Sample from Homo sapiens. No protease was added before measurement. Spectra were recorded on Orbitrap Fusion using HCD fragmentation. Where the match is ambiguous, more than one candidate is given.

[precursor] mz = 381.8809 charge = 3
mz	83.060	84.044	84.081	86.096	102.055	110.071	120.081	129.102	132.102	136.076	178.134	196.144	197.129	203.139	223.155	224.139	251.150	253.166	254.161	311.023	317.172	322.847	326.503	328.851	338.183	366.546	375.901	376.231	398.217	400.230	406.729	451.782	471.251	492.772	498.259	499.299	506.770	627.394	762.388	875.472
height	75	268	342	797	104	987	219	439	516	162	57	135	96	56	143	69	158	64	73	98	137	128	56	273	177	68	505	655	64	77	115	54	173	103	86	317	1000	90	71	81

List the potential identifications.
{"HLRKYNEAL": 0.99}

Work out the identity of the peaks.
84.044 Imm-E-H2O, 84.081 Imm-K-NH3, 86.096 Imm-L/I, 102.055 Imm-E, 110.071 Imm-H, 132.102 y1+, 136.076 Imm-Y, 203.139 y2+, 223.155 a2+, 251.150 b2+, 398.217 b6-NH3++, 406.729 b6++, 471.251 b7++, 498.259 b8-NH3++, 506.770 b8++, 875.472 y7-H2O+

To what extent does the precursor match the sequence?
+1.1 ppm, based on a calculated m/z of 381.8805.

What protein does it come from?
Interferon-induced helicase C domain-containing protein 1 (IFIH1, Q9BYX4), residues 603 to 611.

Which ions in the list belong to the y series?
y1 and y2.